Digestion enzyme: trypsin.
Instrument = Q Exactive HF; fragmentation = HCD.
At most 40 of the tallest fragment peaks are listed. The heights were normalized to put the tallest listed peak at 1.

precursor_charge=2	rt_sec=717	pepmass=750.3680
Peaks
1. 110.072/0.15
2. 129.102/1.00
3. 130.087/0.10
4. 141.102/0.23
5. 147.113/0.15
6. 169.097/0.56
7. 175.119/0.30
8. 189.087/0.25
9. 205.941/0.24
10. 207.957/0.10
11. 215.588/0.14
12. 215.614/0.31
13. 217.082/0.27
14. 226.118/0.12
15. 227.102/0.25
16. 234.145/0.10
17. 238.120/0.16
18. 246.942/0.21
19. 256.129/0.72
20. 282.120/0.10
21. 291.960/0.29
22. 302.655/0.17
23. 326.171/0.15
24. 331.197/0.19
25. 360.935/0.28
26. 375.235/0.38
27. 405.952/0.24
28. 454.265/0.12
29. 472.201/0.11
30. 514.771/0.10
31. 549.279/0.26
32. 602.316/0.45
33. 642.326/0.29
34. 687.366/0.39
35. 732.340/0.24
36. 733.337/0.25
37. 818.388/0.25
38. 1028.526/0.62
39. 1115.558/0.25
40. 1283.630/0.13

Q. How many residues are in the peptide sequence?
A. Residue count: 15.

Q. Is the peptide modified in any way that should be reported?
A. Modifications to report: none.

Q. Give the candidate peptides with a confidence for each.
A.
* SEPASPISEPSSPSK (almost certain, 99%)

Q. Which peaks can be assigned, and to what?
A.
* 129.102 = y1-H2O
* 256.129 = internal PAS
* 1028.526 = y10
* 602.316 = y6
* 642.326 = y13^2+
* 217.082 = b2
* 549.279 = y11-H2O^2+
* 818.388 = y8
* 189.087 = a2
* 1115.558 = y11
* 331.197 = y3
* 238.120 = internal PAS-H2O
* 147.113 = y1
* 1283.630 = y13
* 472.201 = b5
* 130.087 = y1-NH3
* 514.771 = y10^2+
* 234.145 = y2

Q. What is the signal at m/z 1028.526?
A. m/z 1028.526 is due to y10, that is, the last 10 residues (PISEPSSPSK), charge 1+.

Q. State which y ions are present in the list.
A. y1, y2, y3, y6, y8, y10, y11 and y13.